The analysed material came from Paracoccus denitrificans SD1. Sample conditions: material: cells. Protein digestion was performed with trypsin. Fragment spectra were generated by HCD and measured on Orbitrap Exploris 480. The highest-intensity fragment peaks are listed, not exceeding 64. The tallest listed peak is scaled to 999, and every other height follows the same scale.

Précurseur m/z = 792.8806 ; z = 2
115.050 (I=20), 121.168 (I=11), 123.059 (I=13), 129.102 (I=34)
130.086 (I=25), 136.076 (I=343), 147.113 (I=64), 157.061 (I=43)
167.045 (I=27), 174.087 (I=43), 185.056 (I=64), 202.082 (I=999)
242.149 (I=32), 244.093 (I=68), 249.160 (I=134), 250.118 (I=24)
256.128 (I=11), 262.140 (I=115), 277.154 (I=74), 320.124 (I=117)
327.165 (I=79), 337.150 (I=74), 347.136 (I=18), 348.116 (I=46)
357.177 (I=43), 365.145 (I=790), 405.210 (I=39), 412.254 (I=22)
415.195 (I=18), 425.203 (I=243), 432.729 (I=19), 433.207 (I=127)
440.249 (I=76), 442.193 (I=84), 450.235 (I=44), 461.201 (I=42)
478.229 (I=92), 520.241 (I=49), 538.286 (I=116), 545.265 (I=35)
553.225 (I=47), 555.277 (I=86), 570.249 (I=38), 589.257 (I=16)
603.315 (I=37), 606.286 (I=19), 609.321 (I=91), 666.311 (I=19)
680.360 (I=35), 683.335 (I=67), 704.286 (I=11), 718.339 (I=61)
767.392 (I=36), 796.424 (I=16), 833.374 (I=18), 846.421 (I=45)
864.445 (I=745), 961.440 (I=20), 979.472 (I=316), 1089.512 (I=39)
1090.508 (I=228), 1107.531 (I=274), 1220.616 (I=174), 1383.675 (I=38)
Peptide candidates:
- SNYLQDPSAAIYDK, confident, 99%
PTMs: none; Protein match: Sarcosine oxidase subunit beta (Pden_0512, A1AZD0); Location: 90-103; Protein's organism: Paracoccus denitrificans; Measured neutral mass: 1583.747 Da
Assignments:
202.082,b2
365.145,b3
864.445,y8
136.076,immonium Y
979.472,y9
1107.531,y10
425.203,y3
1090.508,y10-NH3
1220.616,y11
249.160,internal YL-CO
538.286,y4
262.140,y2
478.229,b4
609.321,y5
327.165,internal PSAA
440.249,internal PSAAI
277.154,internal YL
337.150,a3
244.093,internal QD
683.335,y12-H2O^2
147.113,y1
185.056,b2-NH3
520.241,internal YLQD
348.116,b3-NH3
450.235,a4
357.177,internal LQD
174.087,a2
461.201,b4-NH3
1089.512,y10-H2O
405.210,internal YLQ
1383.675,y12
603.315,internal PSAAIY
767.392,y7
680.360,y6
545.265,y10-H2O^2
129.102,y1-H2O
242.149,internal LQ
130.086,y1-NH3
432.729,y8^2
606.286,b5
347.136,b3-H2O
589.257,b5-NH3
256.128,internal PSA
704.286,b6-NH3